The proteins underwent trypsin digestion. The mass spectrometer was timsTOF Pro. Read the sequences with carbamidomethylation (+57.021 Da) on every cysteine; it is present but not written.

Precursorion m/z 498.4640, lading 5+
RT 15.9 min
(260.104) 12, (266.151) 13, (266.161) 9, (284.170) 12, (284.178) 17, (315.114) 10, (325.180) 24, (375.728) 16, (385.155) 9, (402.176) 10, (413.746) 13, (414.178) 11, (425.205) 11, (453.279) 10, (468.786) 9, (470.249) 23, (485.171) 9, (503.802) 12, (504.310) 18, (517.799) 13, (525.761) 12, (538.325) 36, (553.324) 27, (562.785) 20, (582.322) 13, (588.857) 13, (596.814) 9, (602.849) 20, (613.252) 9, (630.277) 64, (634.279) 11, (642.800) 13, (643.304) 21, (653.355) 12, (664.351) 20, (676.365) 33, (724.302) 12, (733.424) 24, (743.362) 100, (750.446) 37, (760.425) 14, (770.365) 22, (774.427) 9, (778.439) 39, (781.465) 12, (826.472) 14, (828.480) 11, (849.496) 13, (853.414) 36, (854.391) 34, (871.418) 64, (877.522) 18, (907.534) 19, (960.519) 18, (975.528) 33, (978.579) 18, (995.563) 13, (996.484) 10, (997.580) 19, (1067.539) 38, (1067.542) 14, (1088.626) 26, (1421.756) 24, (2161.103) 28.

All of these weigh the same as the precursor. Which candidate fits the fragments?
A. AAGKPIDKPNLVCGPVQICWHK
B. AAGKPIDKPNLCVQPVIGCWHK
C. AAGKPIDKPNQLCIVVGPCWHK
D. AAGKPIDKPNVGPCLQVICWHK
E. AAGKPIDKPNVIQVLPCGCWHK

A, peptide AAGKPIDKPNLVCGPVQICWHK. b and y ions that find a matching peak: 15 for A, 9 for B, 7 for C, 8 for D and 9 for E.

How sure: high, 99%
Ions assigned: 284.170 y2 | 470.249 y3 | 630.277 y4 | 743.362 y5 | 871.418 y6 | 1067.542 y8 | 562.785 y9++ | 642.800 y10++ | 2161.103 y18 | 538.325 b6 | 653.355 b7 | 781.465 b8 | 553.324 b11++ | 602.849 b12++ | 1421.756 b14 | 266.161 y2-H2O | 613.252 y4-NH3 | 854.391 y6-NH3 | 525.761 y8-NH3++ | 634.279 y10-NH3++ | 975.528 b10-NH3 | 260.104 int VC | 402.176 int QIC | 414.178 int VCGP | 453.279 int KPNL